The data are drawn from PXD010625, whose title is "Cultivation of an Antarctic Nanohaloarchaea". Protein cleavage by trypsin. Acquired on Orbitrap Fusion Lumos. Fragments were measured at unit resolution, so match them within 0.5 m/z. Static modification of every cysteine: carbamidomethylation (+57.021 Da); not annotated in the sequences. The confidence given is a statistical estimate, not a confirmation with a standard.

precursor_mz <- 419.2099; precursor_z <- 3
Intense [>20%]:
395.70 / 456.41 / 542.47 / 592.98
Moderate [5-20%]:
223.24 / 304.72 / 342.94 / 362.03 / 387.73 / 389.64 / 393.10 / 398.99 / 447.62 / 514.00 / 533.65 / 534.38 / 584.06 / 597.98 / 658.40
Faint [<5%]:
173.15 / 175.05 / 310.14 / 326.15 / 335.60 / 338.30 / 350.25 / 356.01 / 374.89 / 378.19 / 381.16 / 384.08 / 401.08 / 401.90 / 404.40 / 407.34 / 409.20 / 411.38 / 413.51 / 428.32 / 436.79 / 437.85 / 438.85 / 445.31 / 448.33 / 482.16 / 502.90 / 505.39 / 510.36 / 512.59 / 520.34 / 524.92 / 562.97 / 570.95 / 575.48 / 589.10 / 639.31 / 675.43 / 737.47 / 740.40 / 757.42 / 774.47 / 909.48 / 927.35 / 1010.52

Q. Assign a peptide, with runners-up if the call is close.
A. {"ATGDHVTENRR": "99%"}

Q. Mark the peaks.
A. 542.47 = y9 2+; 456.41 = y7 2+; 592.98 = y10 2+; 395.70 = y10 3+; 362.03 = y9 3+; 533.65 = y9-H2O 2+ or y9-NH3 2+; 584.06 = y10-H2O 2+; 514.00 = y8 2+; 387.73 = y6 2+; 389.64 = y10-H2O 3+; 304.72 = y7 3+; 223.24 = y3 2+; 338.30 = y5 2+; 757.42 = y6-NH3; 173.15 = b2; 675.43 = y5; 445.31 = y3; 175.05 = y1; 774.47 = y6